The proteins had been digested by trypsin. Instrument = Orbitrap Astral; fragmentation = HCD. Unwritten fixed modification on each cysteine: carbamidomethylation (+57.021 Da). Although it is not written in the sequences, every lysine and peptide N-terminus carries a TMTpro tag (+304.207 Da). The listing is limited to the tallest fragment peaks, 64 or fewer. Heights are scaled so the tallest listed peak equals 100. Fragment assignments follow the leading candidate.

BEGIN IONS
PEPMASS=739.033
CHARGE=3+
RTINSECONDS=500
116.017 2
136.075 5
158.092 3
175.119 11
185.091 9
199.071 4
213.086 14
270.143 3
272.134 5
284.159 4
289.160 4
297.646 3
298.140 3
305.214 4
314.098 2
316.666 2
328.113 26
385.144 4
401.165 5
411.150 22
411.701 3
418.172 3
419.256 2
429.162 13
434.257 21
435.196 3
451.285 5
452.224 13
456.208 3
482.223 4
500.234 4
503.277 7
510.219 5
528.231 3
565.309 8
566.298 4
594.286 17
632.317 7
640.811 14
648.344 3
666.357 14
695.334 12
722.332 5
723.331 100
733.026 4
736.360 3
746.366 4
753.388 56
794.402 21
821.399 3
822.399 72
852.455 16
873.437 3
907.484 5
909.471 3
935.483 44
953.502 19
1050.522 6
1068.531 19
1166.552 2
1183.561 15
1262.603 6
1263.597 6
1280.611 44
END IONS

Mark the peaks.
m/z 175.119: y1 +R
m/z 289.160: y2 +N
m/z 452.224: y3 +Y
m/z 565.309: y4 +L
m/z 666.357: y5 +T
m/z 753.388: y6 +S
m/z 852.455: y7 +V
m/z 953.502: y8 +T
m/z 1068.531: y9 +D
m/z 1183.561: y10 +D
m/z 1280.611: y11 +P
m/z 640.811: y11²⁺
m/z 434.257: b1 +E
m/z 594.286: b2 +C
m/z 723.331: b3 +E
m/z 822.399: b4 +V
m/z 935.483: b5 +L
m/z 158.092: y1-NH3
m/z 272.134: y2-NH3
m/z 435.196: y3-NH3
m/z 648.344: y5-H2O
m/z 736.360: y6-NH3
m/z 1050.522: y9-H2O
m/z 695.334: a3
m/z 794.402: a4
m/z 907.484: a5
m/z 733.026: parent-H2O³⁺
m/z 185.091: int(PD-CO)
m/z 213.086: int(PD)
m/z 328.113: int(PDD)
m/z 429.162: int(PDDT)
m/z 528.231: int(PDDTV)
m/z 136.075: Imm-Y
m/z 305.214: cleaved tag

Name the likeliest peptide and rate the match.
* ECEVLPDDTVSTLYNR: 99%

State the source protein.
Cytosolic 10-formyltetrahydrofolate dehydrogenase (ALDH1L1, O75891), residues 151 to 166.